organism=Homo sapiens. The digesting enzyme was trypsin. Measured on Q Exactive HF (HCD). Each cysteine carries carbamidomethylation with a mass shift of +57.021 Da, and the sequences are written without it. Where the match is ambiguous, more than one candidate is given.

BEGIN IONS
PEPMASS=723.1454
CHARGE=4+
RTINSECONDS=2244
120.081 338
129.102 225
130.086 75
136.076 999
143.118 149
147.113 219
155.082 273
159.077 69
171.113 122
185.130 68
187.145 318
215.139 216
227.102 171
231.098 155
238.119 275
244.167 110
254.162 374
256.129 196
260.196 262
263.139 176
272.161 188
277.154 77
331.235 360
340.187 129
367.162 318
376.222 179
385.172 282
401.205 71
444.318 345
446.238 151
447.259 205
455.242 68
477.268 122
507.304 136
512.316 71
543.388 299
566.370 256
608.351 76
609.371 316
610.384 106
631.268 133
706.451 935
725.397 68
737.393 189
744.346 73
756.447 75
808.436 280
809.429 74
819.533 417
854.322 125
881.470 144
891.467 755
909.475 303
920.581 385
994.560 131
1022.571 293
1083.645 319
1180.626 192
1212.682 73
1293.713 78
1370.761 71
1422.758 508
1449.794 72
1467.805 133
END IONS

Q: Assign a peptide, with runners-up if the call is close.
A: PRPGVTEATITGLEPGTEYTIYVIALK
Match confidence: 99%

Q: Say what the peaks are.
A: 147.113 is y1 | 260.196 is y2 | 331.235 is y3 | 444.318 is y4 | 543.388 is y5 | 706.451 is y6 | 819.533 is y7 | 920.581 is y8 | 1083.645 is y9 | 1212.682 is y10 | 1370.761 is y12 | 1467.805 is y13 | 254.162 is b2 | 507.304 is b5 | 608.351 is b6 | 737.393 is b7 | 808.436 is b8 | 909.475 is b9 | 455.242 is b9(2+) | 1022.571 is b10 | 1180.626 is b12 | 1293.713 is b13 | 1422.758 is b14 | 129.102 is y1-H2O | 130.086 is y1-NH3 | 1449.794 is y13-H2O | 725.397 is y13-H2O(2+) | 891.467 is b9-H2O | 446.238 is b9-H2O(2+) | 143.118 is int(GL-CO) | 155.082 is int(PG) | 159.077 is int(TG) | 171.113 is int(GL) | 185.130 is int(IA) | 187.145 is int(TI-CO) | 215.139 is int(TI) | 227.102 is int(EP) | 231.098 is int(TE) | 238.119 is int(PGT-H2O) | 256.129 is int(PGT) | 263.139 is int(YV) | 272.161 is int(ITG) | 277.154 is int(IY) | 340.187 is int(LEP) | 376.222 is int(IYV) | 385.172 is int(EPGT) | 401.205 is int(VTEA) | 447.259 is int(YVIA) | 477.268 is int(TIYV) | 136.076 is imm(Y)

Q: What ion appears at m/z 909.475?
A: At m/z 909.475: b9, corresponding to the first 9 residues (PRPGVTEAT), charge 1+.

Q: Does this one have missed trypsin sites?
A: No, none.

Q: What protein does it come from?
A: Fibronectin (FN1, P02751), residues 2042 to 2068.

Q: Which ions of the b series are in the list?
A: b2, b5, b6, b7, b8, b9, b10, b12, b13 and b14.